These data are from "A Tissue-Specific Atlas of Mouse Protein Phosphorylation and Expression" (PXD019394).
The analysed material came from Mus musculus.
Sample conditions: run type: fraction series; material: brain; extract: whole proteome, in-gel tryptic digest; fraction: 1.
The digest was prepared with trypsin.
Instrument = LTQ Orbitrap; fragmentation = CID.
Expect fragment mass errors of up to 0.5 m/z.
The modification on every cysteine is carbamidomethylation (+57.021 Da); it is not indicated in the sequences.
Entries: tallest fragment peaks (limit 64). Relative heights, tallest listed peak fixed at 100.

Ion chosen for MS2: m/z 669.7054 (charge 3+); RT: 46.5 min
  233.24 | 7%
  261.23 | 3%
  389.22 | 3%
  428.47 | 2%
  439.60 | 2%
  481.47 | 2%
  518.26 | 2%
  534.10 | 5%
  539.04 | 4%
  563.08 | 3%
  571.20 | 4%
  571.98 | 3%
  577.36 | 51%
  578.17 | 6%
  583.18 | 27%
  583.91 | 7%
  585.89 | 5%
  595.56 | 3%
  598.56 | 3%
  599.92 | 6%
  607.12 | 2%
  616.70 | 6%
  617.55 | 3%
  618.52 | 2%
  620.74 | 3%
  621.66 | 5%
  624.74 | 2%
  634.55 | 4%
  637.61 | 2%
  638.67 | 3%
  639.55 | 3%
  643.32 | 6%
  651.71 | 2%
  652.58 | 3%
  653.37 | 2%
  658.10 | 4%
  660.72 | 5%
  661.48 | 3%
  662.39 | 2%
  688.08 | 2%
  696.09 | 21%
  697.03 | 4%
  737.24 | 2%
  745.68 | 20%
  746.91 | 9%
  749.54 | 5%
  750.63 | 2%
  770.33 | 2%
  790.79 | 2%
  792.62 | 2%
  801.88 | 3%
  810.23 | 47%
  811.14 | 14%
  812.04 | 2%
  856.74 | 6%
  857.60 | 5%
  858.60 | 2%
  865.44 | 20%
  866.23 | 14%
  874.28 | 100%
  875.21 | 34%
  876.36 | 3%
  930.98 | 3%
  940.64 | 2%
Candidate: FLQEVNSLAQKPSHPLAK (very strong)
Modifications: none | Bonds covered: 7 of 17 | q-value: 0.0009 | Measured neutral mass: 2006.094 Da | Stretches of unproven order: F1-L2, N6-S7, A9-K11, P12-K18
Ions assigned:
| m/z | ion |
|---|---|
| 874.28 | y16++ |
| 810.23 | y15++ |
| 583.18 | y16+++ |
| 696.09 | y13++ |
| 745.68 | y14++ |
| 865.44 | y16-NH3++ or y16-H2O++ |
| 233.24 | a2 |
| 749.54 | y7 |
| 539.04 | y10++ |
| 595.56 | y11++ |
| 261.23 | b2 |
| 389.22 | b3 |
| 518.26 | b4 |
| 750.63 | y7 isotope |